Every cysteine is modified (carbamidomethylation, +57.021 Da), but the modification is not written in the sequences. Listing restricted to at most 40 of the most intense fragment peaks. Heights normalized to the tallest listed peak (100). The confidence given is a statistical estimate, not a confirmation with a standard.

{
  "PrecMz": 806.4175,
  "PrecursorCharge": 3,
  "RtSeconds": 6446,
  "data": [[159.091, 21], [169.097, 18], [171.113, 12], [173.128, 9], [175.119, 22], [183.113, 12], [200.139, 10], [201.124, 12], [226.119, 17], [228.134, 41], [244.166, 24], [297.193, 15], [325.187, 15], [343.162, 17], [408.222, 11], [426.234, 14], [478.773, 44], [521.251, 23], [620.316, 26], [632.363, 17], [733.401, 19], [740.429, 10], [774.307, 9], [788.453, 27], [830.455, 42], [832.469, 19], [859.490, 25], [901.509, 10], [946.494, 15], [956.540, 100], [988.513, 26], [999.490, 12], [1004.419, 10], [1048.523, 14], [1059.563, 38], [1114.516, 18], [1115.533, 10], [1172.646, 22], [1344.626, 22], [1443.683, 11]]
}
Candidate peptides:
1. LNLGYSHDVDFTVPAGVTVSTPK, probability 90%
Formula: C109H169N27O35; Calculated mass: 2416.2274 Da; Precursor mass error: +1.3 ppm; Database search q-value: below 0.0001; From protein: Large ribosomal subunit protein uL6 (rplF, Q5LW43); Position in protein: 105-127; Observed mass: 2416.231 Da; Stretches of unproven order: L1-N2, L3-V9, F11-V13, G16-V17, T18-T21, P22-K23
Assignments:
169.097: int(PA)
171.113: int(LG)
173.128: int(TV-CO)
183.113: int(TV-H2O)
200.139: a2
201.124: int(TV)
226.119: int(PAG)
228.134: b2
244.166: y2
325.187: int(VPAG)
426.234: int(PAGVT)
478.773: y10++
632.363: y6
788.453: y8
859.490: y9
956.540: y10
999.490: b9
1114.516: b10
1344.626: b12-H2O
1443.683: b13-H2O

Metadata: The study's record names Alteromonas macleodii and Ruegeria pomeroyi DSS-3. The sample: strain: DSS-3; material: cells; medium: acetate. Digestion enzyme: trypsin. Instrument: Orbitrap Fusion.